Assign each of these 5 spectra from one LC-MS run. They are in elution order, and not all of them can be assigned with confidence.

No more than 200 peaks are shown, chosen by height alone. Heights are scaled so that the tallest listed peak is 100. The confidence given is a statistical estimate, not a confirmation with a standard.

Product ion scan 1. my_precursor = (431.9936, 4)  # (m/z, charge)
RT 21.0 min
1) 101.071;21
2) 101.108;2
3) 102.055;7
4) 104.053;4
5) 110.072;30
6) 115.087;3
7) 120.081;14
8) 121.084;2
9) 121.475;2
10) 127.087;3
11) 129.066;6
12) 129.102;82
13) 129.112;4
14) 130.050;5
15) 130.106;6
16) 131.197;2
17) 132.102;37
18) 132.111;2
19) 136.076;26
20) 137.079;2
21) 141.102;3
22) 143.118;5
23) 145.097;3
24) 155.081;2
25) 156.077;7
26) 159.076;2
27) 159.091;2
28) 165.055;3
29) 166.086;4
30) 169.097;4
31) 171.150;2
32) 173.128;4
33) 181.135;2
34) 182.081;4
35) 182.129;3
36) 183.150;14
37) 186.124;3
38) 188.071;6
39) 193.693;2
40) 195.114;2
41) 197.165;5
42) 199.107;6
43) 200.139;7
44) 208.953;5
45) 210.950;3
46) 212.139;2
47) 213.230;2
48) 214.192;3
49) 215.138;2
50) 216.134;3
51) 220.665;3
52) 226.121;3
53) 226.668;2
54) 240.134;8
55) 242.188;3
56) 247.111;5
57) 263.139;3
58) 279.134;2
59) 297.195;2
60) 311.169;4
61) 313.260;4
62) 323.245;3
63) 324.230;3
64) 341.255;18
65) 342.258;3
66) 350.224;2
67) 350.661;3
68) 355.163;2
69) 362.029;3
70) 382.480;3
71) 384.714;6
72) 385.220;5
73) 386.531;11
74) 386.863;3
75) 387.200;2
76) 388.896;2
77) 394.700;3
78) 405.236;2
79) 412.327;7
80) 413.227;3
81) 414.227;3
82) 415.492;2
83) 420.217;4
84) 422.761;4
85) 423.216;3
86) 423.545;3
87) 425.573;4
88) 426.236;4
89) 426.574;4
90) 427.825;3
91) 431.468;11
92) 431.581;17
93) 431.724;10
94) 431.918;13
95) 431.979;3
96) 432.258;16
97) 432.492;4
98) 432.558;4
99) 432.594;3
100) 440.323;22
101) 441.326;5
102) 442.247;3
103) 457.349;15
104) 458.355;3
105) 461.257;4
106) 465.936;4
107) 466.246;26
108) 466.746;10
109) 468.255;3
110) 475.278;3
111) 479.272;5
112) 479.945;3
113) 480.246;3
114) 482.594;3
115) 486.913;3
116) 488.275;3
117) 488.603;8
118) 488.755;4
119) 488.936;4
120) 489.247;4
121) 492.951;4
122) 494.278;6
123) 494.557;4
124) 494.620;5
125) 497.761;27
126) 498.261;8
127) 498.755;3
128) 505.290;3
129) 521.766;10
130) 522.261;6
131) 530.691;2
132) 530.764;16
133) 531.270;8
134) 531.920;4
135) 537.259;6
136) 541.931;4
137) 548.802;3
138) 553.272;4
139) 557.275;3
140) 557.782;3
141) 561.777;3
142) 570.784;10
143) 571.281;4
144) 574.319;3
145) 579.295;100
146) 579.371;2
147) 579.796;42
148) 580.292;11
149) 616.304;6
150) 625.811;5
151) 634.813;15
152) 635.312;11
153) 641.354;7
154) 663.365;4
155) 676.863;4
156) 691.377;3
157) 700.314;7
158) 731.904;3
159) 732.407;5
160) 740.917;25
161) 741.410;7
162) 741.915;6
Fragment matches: 182.081 -> y1, 466.246 -> y7^2+, 311.169 -> y7^3+, 530.764 -> y8^2+, 579.295 -> y9^2+, 386.531 -> y9^3+, 242.188 -> b2, 341.255 -> b3, 440.323 -> b4, 220.665 -> b4^2+, 521.766 -> y8-H2O^2+, 570.784 -> y9-NH3^2+, 634.813 -> y10-NH3^2+, 323.245 -> b3-H2O, 324.230 -> b3-NH3, 101.108 -> a1, 214.192 -> a2, 313.260 -> a3, 412.327 -> a4, 355.163 -> internal-QPE, 101.071 -> imm Q, 102.055 -> imm E, 110.072 -> imm H, 129.112 -> imm R, 136.076 -> imm Y, 137.079 -> imm Y M+1, 342.258 -> b3 M+1, 386.863 -> y9^3+ M+1, 387.200 -> y9^3+ M+2, 441.326 -> b4 M+1, 466.746 -> y7^2+ M+1, 531.270 -> y8^2+ M+1, 571.281 -> y9-NH3^2+ M+1, 579.796 -> y9^2+ M+1, 635.312 -> y10-NH3^2+ M+1
Candidate: KIVVQPETQHRARY
Match confidence: fairly confident, 95%
Calculated monoisotopic mass: 1723.9482 Da
Error: -1.7 ppm
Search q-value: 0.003
Species: Homo sapiens
Neutral mass: 1723.945 Da

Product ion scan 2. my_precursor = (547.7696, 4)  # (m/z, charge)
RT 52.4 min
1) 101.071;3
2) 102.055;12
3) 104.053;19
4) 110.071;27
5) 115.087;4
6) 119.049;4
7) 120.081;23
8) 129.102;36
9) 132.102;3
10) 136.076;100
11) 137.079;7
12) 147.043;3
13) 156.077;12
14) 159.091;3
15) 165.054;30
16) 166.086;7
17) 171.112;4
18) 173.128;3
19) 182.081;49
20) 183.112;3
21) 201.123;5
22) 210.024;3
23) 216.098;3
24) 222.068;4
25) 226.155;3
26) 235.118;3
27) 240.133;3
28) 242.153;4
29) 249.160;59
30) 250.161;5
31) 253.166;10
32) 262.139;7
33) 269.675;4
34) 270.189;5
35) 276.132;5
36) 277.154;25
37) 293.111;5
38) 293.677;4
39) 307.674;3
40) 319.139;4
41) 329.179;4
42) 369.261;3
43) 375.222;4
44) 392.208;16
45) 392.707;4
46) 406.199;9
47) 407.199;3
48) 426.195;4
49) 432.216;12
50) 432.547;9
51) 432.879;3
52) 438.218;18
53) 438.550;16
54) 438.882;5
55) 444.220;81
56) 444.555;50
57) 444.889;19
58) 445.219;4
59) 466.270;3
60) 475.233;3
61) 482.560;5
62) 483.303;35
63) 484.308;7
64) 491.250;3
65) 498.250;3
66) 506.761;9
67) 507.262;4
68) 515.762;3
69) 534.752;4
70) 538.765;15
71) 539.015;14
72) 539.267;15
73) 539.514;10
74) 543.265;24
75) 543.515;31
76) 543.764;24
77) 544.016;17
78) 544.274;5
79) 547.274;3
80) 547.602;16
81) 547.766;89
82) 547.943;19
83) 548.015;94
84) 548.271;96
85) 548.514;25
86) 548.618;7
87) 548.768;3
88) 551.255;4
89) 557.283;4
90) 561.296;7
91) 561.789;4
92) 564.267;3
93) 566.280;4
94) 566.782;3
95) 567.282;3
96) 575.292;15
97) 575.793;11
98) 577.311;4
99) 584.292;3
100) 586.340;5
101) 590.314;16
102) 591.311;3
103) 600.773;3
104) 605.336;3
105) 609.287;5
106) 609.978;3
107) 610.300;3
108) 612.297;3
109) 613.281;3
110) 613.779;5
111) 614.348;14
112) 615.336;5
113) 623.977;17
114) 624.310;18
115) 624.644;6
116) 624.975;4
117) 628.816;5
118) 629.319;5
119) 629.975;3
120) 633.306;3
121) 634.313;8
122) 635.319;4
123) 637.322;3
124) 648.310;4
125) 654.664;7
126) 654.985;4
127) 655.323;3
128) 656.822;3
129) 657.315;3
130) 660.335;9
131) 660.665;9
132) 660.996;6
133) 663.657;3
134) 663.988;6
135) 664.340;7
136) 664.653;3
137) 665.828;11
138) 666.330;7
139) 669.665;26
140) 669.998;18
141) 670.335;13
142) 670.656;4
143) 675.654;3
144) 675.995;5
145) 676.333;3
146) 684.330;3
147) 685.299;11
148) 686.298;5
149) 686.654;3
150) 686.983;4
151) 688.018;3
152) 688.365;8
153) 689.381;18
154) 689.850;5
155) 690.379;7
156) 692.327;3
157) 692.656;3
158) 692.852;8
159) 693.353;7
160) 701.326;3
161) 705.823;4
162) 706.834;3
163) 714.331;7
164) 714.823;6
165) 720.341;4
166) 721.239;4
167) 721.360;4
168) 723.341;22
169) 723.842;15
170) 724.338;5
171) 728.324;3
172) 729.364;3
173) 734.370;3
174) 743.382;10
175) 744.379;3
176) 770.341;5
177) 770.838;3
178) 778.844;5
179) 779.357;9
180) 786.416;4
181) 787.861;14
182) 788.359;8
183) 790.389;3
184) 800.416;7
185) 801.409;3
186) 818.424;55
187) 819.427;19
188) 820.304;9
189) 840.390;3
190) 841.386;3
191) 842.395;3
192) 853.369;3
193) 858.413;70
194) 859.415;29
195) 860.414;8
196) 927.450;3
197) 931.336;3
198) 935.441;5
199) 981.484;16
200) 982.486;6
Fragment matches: none
Candidate: none found
Neutral mass: 2187.049 Da

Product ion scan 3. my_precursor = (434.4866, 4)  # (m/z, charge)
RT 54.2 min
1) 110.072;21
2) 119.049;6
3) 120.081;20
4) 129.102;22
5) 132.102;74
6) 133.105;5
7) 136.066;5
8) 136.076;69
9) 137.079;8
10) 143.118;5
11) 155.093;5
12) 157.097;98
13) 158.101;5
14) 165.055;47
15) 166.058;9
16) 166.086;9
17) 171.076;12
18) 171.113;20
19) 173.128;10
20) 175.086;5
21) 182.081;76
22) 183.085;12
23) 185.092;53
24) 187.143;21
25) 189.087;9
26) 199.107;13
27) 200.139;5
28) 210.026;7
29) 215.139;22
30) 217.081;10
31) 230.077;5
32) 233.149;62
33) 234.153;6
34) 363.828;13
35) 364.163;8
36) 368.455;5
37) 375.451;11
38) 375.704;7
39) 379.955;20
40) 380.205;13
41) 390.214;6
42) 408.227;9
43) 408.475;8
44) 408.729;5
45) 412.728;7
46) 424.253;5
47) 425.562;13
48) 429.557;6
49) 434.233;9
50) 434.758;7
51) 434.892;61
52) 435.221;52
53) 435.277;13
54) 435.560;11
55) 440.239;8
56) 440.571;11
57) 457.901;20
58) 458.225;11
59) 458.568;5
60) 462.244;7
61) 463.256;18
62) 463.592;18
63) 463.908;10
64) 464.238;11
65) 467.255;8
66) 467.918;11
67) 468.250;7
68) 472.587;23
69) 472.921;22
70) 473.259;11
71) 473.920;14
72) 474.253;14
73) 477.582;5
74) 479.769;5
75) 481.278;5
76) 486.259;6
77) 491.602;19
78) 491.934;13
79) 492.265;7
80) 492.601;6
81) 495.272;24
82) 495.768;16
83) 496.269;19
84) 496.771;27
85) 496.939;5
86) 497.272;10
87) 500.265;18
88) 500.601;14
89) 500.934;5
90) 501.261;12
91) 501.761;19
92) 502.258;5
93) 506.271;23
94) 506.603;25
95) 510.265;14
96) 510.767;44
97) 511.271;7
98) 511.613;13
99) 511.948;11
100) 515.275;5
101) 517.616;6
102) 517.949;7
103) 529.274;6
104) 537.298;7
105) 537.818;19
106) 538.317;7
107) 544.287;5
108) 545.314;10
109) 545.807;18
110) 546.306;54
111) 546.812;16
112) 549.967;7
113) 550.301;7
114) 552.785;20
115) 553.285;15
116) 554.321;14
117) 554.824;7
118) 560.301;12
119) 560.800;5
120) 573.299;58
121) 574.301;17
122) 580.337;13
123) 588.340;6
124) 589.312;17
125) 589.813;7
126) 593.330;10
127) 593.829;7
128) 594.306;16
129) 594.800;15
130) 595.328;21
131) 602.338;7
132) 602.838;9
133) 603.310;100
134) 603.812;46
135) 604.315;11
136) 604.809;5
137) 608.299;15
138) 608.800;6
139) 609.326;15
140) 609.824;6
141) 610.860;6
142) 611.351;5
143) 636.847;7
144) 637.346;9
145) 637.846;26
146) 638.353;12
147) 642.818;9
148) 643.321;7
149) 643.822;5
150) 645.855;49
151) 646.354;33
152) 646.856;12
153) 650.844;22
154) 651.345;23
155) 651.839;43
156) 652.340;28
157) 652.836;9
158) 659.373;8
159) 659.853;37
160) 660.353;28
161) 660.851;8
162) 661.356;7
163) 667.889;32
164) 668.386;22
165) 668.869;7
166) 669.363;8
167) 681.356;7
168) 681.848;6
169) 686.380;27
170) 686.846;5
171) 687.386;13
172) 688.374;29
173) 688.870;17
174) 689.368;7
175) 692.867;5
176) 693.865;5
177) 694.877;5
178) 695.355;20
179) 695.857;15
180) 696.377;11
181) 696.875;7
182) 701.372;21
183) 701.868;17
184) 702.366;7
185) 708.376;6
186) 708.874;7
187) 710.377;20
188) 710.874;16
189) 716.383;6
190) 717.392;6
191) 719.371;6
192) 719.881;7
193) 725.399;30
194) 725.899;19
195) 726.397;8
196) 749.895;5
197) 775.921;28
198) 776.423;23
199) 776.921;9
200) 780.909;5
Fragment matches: 132.102 -> y1, 233.149 -> y2, 554.321 -> y5, 610.860 -> y11^2+, 667.889 -> y12^2+, 725.399 -> y13^2+, 775.921 -> y14^2+, 517.616 -> y14^3+, 549.967 -> y15^3+, 412.728 -> y15^4+, 185.092 -> b2, 695.355 -> b13^2+, 463.908 -> b13^3+, 215.139 -> y2-H2O, 545.314 -> y10-H2O^2+, 545.807 -> y10-NH3^2+, 659.373 -> y12-NH3^2+, 716.383 -> y13-H2O^2+, 686.846 -> b13-NH3^2+, 157.097 -> a2, 110.072 -> imm H, 133.105 -> y1 M+1, 158.101 -> a2 M+1, 234.153 -> y2 M+1, 464.238 -> b13^3+ M+1, 517.949 -> y14^3+ M+1, 550.301 -> y15^3+ M+1, 668.386 -> y12^2+ M+1, 695.857 -> b13^2+ M+1, 725.899 -> y13^2+ M+1, 726.397 -> y13^2+ M+2, 776.423 -> y14^2+ M+1, 776.921 -> y14^2+ M+2
Candidate: SPTDNLPRGSRAHITL
Match confidence: fairly confident, 95%
Calculated monoisotopic mass: 1733.9173 Da
Error: +0.0 ppm
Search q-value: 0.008
Species: Homo sapiens
Neutral mass: 1733.917 Da

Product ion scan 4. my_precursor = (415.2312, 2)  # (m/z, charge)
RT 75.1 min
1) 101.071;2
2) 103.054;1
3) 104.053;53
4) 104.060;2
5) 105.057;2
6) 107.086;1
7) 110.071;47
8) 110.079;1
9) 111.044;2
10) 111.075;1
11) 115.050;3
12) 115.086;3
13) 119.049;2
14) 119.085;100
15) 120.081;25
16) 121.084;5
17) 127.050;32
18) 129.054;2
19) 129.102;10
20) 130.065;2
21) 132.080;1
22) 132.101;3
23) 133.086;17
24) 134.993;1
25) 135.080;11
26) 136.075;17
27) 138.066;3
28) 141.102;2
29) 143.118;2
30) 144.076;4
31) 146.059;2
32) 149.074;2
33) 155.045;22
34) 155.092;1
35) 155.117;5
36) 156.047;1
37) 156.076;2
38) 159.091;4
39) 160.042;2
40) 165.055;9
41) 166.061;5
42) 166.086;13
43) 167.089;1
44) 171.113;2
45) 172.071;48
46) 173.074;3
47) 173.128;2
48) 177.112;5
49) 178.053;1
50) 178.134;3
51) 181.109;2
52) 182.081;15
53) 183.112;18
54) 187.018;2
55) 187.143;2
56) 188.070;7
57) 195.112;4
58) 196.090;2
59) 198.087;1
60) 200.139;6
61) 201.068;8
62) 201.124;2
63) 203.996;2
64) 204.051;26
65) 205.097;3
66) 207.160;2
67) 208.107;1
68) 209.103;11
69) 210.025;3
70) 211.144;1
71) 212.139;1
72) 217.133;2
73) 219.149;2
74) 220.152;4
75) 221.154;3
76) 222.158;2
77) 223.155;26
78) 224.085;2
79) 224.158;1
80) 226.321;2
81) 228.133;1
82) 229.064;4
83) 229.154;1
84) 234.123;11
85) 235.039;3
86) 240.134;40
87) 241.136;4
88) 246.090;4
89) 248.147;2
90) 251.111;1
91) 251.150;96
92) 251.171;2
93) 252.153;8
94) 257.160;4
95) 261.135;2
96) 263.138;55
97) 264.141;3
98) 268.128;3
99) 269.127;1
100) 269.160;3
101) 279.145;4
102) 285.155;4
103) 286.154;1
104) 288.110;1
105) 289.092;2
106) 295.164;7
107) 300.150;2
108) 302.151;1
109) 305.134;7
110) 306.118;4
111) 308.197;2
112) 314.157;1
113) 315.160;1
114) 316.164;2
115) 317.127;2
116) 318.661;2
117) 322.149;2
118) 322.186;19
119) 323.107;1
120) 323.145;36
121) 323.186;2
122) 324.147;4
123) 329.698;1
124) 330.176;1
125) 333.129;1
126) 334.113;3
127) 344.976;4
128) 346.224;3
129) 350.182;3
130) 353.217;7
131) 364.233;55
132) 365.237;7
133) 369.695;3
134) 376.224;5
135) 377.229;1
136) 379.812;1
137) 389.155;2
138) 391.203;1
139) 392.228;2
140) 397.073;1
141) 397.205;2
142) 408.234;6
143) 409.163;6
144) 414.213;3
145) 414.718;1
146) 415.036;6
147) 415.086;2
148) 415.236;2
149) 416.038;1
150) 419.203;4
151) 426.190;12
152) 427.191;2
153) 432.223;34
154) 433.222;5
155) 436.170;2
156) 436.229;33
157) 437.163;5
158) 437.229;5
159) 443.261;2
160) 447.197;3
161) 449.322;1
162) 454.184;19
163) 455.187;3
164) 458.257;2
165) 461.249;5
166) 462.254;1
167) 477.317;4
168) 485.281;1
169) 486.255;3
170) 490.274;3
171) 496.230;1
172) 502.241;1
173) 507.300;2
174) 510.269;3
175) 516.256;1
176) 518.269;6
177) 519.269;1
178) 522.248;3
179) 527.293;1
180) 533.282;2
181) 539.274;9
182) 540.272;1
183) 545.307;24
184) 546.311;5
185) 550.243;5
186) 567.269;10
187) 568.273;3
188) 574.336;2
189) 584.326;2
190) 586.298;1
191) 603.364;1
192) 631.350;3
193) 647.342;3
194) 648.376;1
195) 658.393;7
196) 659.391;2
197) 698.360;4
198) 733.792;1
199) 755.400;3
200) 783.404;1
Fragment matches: 182.081 -> y1, 295.164 -> y2, 432.223 -> y3, 545.307 -> y4, 658.393 -> y5, 329.698 -> y5^2+, 172.071 -> b2, 285.155 -> b3, 648.376 -> b6, 414.213 -> y3-H2O, 527.293 -> y4-H2O, 755.400 -> y6-NH3, 155.045 -> b2-NH3, 268.128 -> b3-NH3, 518.269 -> b5-NH3, 631.350 -> b6-NH3, 144.076 -> a2, 257.160 -> a3, 364.233 -> internal-ILH, 477.317 -> internal-ILHL, 110.071 -> imm H, 136.075 -> imm Y, 111.075 -> imm H M+1, 156.047 -> b2-NH3 M+1, 173.074 -> b2 M+1, 365.237 -> internal-ILH M+1, 433.222 -> y3 M+1, 519.269 -> b5-NH3 M+1, 546.311 -> y4 M+1
Candidate: GNILHLY
Match confidence: fairly confident, 90%
Calculated monoisotopic mass: 828.4494 Da
Error: -1.9 ppm
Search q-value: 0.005
Species: Homo sapiens
Neutral mass: 828.448 Da

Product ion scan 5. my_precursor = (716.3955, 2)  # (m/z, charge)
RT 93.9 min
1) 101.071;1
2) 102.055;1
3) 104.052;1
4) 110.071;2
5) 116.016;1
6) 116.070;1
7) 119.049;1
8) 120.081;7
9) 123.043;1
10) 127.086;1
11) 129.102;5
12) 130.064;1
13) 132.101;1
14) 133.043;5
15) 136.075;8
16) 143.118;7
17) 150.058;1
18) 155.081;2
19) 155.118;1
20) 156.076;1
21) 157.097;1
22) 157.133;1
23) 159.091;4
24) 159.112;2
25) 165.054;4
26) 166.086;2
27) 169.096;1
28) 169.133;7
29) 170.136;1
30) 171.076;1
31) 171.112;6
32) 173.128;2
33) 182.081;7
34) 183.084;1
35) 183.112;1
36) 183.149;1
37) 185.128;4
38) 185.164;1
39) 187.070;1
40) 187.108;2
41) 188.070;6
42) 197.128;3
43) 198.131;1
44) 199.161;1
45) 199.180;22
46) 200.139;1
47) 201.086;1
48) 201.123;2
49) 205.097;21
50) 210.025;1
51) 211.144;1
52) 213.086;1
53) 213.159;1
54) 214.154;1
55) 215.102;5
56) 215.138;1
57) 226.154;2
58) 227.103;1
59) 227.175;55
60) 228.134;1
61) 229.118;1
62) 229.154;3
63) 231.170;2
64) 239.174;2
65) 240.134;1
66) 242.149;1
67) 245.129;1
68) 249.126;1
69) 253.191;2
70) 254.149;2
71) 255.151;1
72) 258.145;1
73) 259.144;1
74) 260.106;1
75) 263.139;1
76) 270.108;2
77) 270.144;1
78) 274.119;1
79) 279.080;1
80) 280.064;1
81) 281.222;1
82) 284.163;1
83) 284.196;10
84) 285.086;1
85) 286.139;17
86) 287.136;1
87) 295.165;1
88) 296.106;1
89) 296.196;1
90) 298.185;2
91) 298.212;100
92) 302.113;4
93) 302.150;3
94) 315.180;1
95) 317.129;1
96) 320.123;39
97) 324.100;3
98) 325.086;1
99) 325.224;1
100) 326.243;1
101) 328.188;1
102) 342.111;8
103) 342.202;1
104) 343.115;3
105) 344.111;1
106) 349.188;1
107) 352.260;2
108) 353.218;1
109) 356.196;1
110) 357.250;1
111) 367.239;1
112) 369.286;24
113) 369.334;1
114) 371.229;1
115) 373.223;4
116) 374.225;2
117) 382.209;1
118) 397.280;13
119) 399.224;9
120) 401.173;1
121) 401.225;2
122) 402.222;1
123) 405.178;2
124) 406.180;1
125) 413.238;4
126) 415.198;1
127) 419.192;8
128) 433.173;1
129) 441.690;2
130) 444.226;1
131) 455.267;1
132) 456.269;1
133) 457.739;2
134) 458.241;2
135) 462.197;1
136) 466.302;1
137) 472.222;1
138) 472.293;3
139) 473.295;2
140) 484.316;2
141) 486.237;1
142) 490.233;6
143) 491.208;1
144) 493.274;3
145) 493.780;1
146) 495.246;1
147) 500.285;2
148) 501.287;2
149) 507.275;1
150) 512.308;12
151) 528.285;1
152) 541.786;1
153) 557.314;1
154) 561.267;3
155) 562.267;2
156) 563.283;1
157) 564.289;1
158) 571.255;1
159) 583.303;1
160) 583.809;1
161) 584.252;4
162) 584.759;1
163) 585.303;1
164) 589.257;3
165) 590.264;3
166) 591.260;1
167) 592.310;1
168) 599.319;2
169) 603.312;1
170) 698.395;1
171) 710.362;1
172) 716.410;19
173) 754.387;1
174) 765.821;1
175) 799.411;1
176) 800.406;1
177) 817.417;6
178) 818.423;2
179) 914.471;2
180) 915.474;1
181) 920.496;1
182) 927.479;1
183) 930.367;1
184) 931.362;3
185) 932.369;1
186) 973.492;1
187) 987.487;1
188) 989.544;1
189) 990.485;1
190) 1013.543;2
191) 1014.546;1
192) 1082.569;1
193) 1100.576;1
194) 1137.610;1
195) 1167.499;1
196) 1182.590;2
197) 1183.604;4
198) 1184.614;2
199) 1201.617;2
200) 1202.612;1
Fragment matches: 132.101 -> y1, 231.170 -> y2, 603.312 -> y11^2+, 227.175 -> b2, 342.202 -> b3, 817.417 -> b7, 914.471 -> b8, 457.739 -> b8^2+, 1013.543 -> b9, 507.275 -> b9^2+, 1100.576 -> b10, 1201.617 -> b11, 213.159 -> y2-H2O, 799.411 -> b7-H2O, 1082.569 -> b10-H2O, 541.786 -> b10-H2O^2+, 1183.604 -> b11-H2O, 592.310 -> b11-H2O^2+, 199.180 -> a2, 120.081 -> imm F, 458.241 -> b8^2+ M+1, 818.423 -> b7 M+1, 915.474 -> b8 M+1, 1014.546 -> b9 M+1, 1184.614 -> b11-H2O M+1, 1202.612 -> b11 M+1
Candidate: IIDRGFDPVSTVL
Match confidence: leaning, 65%
Neutral mass: 1430.776 Da

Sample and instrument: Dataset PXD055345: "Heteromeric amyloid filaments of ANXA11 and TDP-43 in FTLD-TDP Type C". Biological source: Homo sapiens. Experimental condition: material: prefrontal cortex, sarkosyl-insoluble filament extract; clinical group: FTLD-TDP type C; extract: sarkosyl-insoluble, chymotrypsin digest; fraction: 4. Cleaved with chymotrypsin. Which instrument and fragmentation? Q Exactive Plus and HCD.